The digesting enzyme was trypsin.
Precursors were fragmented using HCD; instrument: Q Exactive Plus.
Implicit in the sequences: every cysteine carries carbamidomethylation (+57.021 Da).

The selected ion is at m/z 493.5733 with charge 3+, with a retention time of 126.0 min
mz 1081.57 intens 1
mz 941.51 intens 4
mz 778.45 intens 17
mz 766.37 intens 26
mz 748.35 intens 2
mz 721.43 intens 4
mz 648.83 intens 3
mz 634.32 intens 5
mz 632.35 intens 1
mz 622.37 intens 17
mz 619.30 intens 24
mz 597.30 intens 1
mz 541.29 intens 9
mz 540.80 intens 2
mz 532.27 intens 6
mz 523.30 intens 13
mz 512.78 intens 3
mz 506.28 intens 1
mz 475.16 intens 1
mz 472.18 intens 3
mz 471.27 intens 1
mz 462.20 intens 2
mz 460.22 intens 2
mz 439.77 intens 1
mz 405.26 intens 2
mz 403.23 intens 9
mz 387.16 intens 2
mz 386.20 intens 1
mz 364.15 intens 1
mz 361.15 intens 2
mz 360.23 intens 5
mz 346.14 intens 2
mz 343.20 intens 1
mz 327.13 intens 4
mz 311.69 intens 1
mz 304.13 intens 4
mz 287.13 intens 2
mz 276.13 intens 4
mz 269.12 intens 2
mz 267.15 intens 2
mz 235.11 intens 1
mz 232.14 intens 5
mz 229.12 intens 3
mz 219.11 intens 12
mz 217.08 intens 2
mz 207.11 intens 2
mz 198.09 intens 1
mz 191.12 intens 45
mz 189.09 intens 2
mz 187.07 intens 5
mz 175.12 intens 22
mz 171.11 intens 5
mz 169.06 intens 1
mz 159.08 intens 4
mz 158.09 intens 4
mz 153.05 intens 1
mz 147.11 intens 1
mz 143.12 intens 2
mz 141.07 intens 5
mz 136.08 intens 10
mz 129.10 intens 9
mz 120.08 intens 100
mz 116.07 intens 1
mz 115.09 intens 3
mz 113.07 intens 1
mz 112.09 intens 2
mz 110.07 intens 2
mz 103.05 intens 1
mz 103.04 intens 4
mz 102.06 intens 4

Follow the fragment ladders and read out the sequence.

The neutral mass is 1477.698 Da for the 3+ precursor at m/z 493.5733.

The y series is read from the C-terminus and starts from water plus a proton (19.018):
y1 175.12: +156.10 = R
y2 232.14: +57.02 = G
y3 360.23: +128.09 = K
y4 523.30: +163.07 = Y
y5 622.37: +99.07 = V
y6 721.43: +99.06 = V
y7 778.45: +57.02 = G
y8 941.51: +163.06 = Y
MH+ exceeds the last y ion by 537.20, corresponding to residues left unassigned

So far the sequence reads <537.20>YGVVYKGR, with masses in place of the unread parts.

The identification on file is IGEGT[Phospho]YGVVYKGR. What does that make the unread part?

537.20: IGEGT[Phospho], 537.184 by calculation
Whole peptide: calculated 1477.697 Da, measured 1477.698.

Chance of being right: 99%
Interpreted peaks: imm. E 102.06; imm. R-NH3 112.09; imm. Y 136.08; a2 143.12; y1-NH3 158.09; b2 171.11; y1 175.12; y2 232.14; y5²⁺ 311.69; y3-NH3 343.20; y3 360.23; y8²⁺ 471.27; y9-H3PO4²⁺ 512.78; y4 523.30; y10-H3PO4²⁺ 541.29; y5 622.37; y12-H3PO4²⁺ 634.32; y6 721.43; y7 778.45; y8 941.51; y10-H3PO4 1081.57
Probably mixed in: AFFSEVER, charge 2, m/z 492.74; its peaks: b2 219.11; y3 403.23; y4 532.27; y5 619.30; y6 766.37